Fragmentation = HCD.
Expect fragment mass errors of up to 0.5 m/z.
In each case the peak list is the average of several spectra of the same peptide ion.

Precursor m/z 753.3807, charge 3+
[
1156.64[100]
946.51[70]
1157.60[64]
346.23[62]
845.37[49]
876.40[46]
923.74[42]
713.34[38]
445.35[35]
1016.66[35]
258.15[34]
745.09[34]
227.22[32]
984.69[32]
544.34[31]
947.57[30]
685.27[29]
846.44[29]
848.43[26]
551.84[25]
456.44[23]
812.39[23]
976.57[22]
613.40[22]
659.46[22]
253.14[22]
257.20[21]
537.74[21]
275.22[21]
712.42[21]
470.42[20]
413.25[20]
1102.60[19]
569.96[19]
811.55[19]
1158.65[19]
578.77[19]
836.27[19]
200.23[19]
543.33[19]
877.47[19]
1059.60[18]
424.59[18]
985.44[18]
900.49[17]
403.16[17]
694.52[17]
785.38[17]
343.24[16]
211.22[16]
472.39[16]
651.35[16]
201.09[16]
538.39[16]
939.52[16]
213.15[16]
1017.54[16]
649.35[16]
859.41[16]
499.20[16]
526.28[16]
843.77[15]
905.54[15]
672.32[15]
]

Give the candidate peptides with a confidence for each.
LLWM(ox)QNHYPLTGEDVVAQK
Certainty: very strong, 99%

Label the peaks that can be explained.
227.22 (b2); 257.20 (y2-H2O); 275.22 (y2); 346.23 (y3); 413.25 (b3); 445.35 (y4); 470.42 (b7^2); 544.34 (y5); 551.84 (b8^2); 569.96 (y11-H2O^2); 578.77 (y11^2); 659.46 (y6); 785.38 (b6-NH3); 845.37 (y8); 846.44 (y8 M+1); 923.74 (y16^2); 939.52 (b7); 946.51 (y9); 947.57 (y9 M+1); 1016.66 (y17^2); 1059.60 (y10); 1102.60 (b8); 1156.64 (y11); 1157.60 (y11 M+1)

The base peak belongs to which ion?
At m/z 1156.64: y11, corresponding to the last 11 residues (PLTGEDVVAQK), charge 1+.

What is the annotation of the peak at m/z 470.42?
That peak, m/z 470.42, is b7^2: the first 7 residues (LLWMQNH), charge 2+.

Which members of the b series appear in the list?
b2, b3, b7 and b8.